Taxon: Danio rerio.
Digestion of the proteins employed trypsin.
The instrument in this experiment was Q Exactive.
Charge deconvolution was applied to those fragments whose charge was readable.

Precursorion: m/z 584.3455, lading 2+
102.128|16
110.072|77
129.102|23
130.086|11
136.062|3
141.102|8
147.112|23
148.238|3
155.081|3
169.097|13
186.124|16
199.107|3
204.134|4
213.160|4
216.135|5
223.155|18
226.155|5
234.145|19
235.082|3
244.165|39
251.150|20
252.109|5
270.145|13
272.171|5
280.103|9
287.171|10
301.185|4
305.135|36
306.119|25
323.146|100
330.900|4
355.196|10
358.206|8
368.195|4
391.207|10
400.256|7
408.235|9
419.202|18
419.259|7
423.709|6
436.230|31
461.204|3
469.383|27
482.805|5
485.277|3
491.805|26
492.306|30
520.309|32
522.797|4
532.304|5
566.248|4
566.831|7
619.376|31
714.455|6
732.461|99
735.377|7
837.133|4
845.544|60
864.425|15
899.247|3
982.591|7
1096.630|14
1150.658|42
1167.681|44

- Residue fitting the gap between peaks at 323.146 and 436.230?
  A gap of 113.084 fits leucine or isoleucine (L/I), residue mass 113.084.

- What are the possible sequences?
  ANHIIVTK[Carbamidomethyl]SK (good, 90%)

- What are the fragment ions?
  147.112 y1 +K; 234.145 y2 +S; 419.259 y3 +K[Carbamidomethyl]; 520.309 y4 +T; 619.376 y5 +V; 732.461 y6 +I; 845.544 y7 +I; 491.805 y8 2+ +H; 323.146 b3 +ANH; 436.230 b4 +I; 129.102 y1-H2O; 130.086 y1-NH3; 216.135 y2-H2O; 301.185 y5-H2O 2+; 714.455 y6-H2O; 482.805 y8-H2O 2+; 305.135 b3-H2O; 306.119 b3-NH3; 419.202 b4-NH3; 408.235 a4; 1167.681 p; 213.160 int IV; 223.155 int HI-CO; 251.150 int HI; 252.109 int NH; 287.171 int TK[Carbamidomethyl]; 110.072 H immonium; 492.306 y8 2+ isotope

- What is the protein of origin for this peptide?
  Vitellogenin 1 (vtg1, Q1LWN2), residues 174 to 183 (other genes whose proteins hold it: 1).

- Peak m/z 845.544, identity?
  What appears at m/z 845.544 is y7, namely the last 7 residues (IIVTKSK), charge 1+.

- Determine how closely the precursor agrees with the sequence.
  The calculated m/z is 584.3459, so the error is -0.6 ppm.

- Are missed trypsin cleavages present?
  Zero.